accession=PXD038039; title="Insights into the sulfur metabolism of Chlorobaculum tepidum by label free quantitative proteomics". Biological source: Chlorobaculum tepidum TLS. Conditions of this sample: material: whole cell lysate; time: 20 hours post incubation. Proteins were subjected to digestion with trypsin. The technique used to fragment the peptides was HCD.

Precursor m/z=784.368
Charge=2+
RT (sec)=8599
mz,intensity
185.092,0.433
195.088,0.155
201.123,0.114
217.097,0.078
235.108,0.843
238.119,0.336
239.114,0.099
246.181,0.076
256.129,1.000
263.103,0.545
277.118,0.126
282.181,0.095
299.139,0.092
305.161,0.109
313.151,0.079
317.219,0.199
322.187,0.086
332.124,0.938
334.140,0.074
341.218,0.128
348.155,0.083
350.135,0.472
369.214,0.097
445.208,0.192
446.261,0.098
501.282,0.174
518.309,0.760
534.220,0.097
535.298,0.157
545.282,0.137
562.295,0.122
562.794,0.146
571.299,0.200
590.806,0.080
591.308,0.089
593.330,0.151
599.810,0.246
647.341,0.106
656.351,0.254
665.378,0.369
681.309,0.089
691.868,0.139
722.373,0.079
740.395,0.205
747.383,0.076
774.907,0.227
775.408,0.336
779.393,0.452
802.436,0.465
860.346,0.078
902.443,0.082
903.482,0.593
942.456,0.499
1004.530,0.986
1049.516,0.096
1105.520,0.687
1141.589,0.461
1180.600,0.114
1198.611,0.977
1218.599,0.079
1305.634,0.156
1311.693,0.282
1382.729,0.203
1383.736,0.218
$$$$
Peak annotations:
332.124  b3-H2O
235.108  a2
1105.520  y9
263.103  b2
942.456  y8
350.135  b3
779.393  y7
317.219  y3
445.208  b4-H2O
1305.634  y11
593.330  y5
446.261  y4
348.155  internal-FEA
722.373  y6
1218.599  y10
246.181  y2
334.140  internal-GEF
Proposed sequence: DFSIYYGEFEAVK - 99%
Matched intensity: 33%; From protein: Phosphate import ATP-binding protein PstB (pstB, Q8KDZ5); Protein's organism: Chlorobaculum tepidum